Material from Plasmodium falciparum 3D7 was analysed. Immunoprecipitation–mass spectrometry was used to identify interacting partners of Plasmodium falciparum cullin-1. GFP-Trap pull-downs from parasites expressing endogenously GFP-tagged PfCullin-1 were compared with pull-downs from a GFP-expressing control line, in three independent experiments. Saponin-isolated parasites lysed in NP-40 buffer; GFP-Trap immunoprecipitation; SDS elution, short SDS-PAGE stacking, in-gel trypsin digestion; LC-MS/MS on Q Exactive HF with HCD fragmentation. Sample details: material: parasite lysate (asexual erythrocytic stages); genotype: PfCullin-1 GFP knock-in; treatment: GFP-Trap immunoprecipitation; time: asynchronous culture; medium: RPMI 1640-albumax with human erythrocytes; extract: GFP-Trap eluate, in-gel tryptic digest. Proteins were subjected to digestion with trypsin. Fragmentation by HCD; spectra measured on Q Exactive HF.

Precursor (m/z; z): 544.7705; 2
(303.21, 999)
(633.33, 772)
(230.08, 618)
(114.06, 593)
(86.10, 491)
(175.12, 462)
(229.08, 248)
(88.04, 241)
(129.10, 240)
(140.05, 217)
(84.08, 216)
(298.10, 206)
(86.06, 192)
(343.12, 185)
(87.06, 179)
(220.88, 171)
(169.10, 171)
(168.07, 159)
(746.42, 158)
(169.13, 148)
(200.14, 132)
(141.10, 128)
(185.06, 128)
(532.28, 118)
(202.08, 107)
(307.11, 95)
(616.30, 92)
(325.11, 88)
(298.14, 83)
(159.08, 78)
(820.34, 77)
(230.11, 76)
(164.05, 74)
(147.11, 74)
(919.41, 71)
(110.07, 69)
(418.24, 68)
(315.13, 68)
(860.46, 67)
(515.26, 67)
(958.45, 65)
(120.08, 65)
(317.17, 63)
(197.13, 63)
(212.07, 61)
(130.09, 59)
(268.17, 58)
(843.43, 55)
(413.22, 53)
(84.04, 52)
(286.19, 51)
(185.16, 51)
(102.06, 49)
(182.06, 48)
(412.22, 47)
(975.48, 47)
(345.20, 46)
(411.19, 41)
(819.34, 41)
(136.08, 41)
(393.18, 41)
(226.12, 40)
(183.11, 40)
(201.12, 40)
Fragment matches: 175.12 = y1 +R; 303.21 = y2 +K; 418.24 = y3 +D; 532.28 = y4 +N; 633.33 = y5 +T; 317.17 = y5^2+; 746.42 = y6 +I; 860.46 = y7 +N; 975.48 = y8 +D; 114.06 = b1 +(ac)-A; 229.08 = b2 +D; 343.12 = b3 +N; 286.19 = y2-NH3; 515.26 = y4-NH3; 616.30 = y5-NH3; 843.43 = y7-NH3; 958.45 = y8-NH3; 325.11 = b3-H2O; 86.06 = a1; 315.13 = a3; 202.08 = internal DN-CO; 230.08 = internal DN; 84.08 = K-NH3 immonium; 86.10 = L/I immonium; 87.06 = N immonium; 88.04 = D immonium
ID: (ac)-ADNITNDKR
Conf.: 99%
Formula: C43H73N15O18; Calculated monoisotopic mass: 1087.5258 Da; Source protein: E3 ubiquitin-protein ligase RBX1, putative (PF3D7_0319100, O77367); Position in protein: 2-10; Residues the ladder does not order: none